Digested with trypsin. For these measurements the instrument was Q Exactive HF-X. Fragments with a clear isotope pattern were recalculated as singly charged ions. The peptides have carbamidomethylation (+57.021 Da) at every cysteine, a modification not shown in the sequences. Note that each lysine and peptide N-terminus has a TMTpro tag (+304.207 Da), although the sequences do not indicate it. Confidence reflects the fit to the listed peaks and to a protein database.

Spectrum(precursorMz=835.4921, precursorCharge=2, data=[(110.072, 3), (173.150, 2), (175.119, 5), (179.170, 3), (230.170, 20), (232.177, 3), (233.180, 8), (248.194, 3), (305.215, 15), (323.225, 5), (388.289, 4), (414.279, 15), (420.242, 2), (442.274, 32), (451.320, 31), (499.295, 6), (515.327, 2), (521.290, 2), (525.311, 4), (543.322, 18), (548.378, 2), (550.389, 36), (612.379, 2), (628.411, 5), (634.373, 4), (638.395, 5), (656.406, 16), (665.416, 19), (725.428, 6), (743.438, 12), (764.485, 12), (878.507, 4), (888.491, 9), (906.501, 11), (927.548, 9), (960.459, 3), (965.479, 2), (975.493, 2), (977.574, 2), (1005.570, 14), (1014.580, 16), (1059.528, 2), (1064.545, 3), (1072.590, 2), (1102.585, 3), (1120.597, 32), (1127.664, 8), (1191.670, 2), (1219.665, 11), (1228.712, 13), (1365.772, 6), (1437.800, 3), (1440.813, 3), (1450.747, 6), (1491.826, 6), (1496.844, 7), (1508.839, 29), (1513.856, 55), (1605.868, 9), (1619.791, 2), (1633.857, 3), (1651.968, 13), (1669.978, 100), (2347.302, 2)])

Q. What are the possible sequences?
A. HTLSYVDVK, probability 0.99

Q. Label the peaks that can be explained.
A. 451.320: y1; 550.389: y2; 665.416: y3; 764.485: y4; 927.548: y5; 1014.580: y6; 1127.664: y7; 1228.712: y8; 442.274: b1; 543.322: b2; 656.406: b3; 743.438: b4; 906.501: b5; 1005.570: b6; 1120.597: b7; 1219.665: b8; 525.311: b2-18; 638.395: b3-18; 725.428: b4-18; 888.491: b5-18; 1102.585: b7-18; 414.279: a1; 515.327: a2; 628.411: a3; 878.507: a5; 977.574: a6; 1191.670: a8; 1669.978: prec; 110.072: imm(H); 305.215: whole tag